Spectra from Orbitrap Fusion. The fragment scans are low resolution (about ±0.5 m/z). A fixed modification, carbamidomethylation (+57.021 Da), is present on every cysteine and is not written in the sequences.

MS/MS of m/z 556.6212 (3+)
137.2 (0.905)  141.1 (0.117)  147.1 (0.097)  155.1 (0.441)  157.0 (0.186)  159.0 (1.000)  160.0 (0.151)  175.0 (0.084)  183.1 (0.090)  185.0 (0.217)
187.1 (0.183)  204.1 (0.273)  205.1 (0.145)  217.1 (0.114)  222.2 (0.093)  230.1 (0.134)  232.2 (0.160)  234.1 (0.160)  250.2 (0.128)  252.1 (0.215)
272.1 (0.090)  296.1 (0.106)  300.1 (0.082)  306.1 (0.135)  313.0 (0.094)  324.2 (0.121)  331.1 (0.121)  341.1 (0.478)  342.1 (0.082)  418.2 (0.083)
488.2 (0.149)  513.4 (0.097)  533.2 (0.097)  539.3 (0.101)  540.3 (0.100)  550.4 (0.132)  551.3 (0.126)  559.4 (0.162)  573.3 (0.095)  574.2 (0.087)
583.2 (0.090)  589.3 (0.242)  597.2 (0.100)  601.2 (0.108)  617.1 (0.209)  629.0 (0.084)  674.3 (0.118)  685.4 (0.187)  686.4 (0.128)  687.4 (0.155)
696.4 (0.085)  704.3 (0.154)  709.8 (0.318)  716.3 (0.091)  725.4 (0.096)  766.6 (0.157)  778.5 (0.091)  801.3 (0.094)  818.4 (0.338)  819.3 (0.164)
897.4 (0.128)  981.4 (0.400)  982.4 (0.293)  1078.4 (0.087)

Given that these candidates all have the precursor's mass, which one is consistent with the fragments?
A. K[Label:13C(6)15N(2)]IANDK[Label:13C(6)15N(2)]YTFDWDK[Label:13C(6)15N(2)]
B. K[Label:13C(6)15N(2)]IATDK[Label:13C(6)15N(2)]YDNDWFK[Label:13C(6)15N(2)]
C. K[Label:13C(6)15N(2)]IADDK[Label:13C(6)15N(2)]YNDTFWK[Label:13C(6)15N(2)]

Choice C (K[Label:13C(6)15N(2)]IADDK[Label:13C(6)15N(2)]YNDTFWK[Label:13C(6)15N(2)]). The matched b and y ions number 11 for A, 7 for B and 16 for C.

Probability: 0.99
Peak annotations:
| m/z | ion |
|---|---|
| 159.0 | imm. W |
| 137.2 | y1-H2O |
| 341.1 | y2 |
| 155.1 | y1 |
| 981.4 | y7 |
| 818.4 | y6 |
| 709.8 | y11++ |
| 982.4 | y7 iso1 |
| 589.3 | y4 |
| 617.1 | y9++ |
| 819.3 | y6 iso1 |
| 559.4 | y8++ |
| 232.2 | b2-H2O |
| 766.6 | y12++ |
| 687.4 | b6 |
| 704.3 | y5 |
| 488.2 | y3 |
| 250.2 | b2 |
| 674.3 | y10++ |
| 533.2 | b5-H2O |
| 801.3 | y6-NH3 |
| 222.2 | a2 |
| 418.2 | b4-H2O |